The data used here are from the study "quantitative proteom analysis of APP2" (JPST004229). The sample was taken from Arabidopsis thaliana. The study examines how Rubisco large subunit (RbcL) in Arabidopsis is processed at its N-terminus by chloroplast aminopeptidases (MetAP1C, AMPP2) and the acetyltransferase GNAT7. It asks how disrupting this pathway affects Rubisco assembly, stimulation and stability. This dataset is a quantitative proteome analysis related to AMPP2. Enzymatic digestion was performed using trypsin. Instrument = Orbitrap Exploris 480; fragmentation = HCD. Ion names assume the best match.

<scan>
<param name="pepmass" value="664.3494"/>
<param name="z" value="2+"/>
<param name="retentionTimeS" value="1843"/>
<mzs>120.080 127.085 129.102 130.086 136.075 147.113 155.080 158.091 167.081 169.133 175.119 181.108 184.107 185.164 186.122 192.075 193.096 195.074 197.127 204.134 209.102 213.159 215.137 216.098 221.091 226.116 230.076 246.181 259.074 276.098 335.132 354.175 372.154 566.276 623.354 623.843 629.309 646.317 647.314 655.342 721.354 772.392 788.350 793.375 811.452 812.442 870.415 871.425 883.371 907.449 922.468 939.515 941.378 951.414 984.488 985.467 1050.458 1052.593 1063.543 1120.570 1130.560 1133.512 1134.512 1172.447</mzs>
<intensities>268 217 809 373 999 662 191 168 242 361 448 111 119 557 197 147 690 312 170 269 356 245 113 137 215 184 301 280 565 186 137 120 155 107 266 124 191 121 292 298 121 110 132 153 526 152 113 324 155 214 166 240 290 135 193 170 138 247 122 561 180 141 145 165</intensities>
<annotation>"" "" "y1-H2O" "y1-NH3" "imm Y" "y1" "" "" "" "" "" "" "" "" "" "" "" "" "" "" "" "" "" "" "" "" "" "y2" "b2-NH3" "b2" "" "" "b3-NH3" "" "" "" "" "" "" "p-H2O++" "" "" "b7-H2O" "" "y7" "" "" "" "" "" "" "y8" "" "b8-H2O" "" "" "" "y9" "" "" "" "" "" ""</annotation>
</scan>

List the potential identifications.
QM[Oxidation]LQSTTYIVK 99%

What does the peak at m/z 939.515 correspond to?
The identity of the m/z 939.515 peak is y8: the last 8 residues (QSTTYIVK), charge 1+.